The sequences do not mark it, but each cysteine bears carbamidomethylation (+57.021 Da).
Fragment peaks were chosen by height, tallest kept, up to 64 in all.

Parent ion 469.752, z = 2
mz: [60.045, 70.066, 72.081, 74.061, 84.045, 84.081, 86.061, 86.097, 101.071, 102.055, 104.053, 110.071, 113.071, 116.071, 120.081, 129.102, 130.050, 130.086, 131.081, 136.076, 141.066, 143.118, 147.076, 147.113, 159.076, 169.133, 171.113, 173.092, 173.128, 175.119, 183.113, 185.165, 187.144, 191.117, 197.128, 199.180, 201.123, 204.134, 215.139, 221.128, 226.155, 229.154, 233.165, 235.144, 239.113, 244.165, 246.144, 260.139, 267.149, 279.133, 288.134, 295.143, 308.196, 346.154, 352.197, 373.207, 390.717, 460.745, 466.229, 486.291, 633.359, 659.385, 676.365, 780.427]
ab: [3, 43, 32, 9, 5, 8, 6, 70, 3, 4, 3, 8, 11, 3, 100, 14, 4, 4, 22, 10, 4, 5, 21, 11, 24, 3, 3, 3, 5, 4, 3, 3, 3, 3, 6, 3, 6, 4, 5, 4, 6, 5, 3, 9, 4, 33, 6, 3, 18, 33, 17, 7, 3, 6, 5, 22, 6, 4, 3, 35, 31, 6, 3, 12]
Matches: not identified
Observed mass: 937.489 Da

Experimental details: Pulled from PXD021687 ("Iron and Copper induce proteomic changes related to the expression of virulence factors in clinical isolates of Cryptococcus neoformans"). The sample originates from Cryptococcus neoformans VNI. The sample: strain: clinical isolate 2807 (VNI); material: cytoplasmic protein extract of yeast cells; medium: minimal medium. Digestion was done with trypsin. Spectra from Q Exactive HF.